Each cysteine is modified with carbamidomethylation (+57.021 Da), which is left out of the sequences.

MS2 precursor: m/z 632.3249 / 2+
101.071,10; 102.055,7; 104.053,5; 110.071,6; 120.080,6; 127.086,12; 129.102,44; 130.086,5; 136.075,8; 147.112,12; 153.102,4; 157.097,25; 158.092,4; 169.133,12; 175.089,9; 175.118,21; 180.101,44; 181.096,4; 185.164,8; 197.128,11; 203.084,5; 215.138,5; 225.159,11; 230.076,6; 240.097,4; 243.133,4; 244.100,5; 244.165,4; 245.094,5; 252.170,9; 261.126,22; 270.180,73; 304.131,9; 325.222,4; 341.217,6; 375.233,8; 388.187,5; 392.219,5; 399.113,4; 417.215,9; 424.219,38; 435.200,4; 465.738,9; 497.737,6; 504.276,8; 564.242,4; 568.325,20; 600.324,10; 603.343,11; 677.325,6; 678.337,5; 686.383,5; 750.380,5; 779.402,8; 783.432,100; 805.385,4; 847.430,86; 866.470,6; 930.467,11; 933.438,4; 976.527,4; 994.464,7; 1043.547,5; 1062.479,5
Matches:
#1 GVLM[Oxidation]PM[Oxidation]VETVR: 99%
Modified residues: oxidation on M4 and oxidation on M6; Calculated monoisotopic mass: 1262.6363 Da; Explained intensity: 65%; Backbone bonds with an ion: 8 of 10; From protein: Apolipoprotein A-Ib (apoa1b, A0A671TGB2); Taxon: Sparus aurata; Order not shown by the fragments: G1-V2, T9-V10
Peak assignments: y1 = 175.12 | y3 = 375.23 | y4 = 504.28 | y5 = 603.34 | y6 = 750.38 | y7 = 847.43 | y7^2+ = 424.22 | y8 = 994.46 | y8^2+ = 497.74 | b2 = 157.10 | b3 = 270.18 | b4 = 417.22 | y1-NH3 = 158.09 | y6-CH4SO = 686.38 | y7-CH4SO = 783.43 | y7-CH4SO^2+ = 392.22 | y8-CH4SO = 930.47 | y8-CH4SO^2+ = 465.74 | y9-CH4SO = 1043.55 | b3-H2O = 252.17 | a2 = 129.10 | p-CH4SO^2+ = 600.32 | internal M[Oxidation]P = 245.09 | internal LM[Oxidation] = 261.13 | Imm-E = 102.06 | Imm-M = 104.05
Apparently also in the isolation window: AMEQQLEEMR, 2+, precursor 632.79. Ions: b2 = 203.08 | y3 = 435.20 | y4 = 564.24 | y5 = 677.33 | y6 = 805.39 | y7 = 933.44 | y8 = 1062.48

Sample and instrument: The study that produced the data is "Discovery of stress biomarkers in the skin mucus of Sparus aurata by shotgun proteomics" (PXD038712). Material from Sparus aurata was analysed. The digesting enzyme was trypsin. The mass spectrometer was Q Exactive.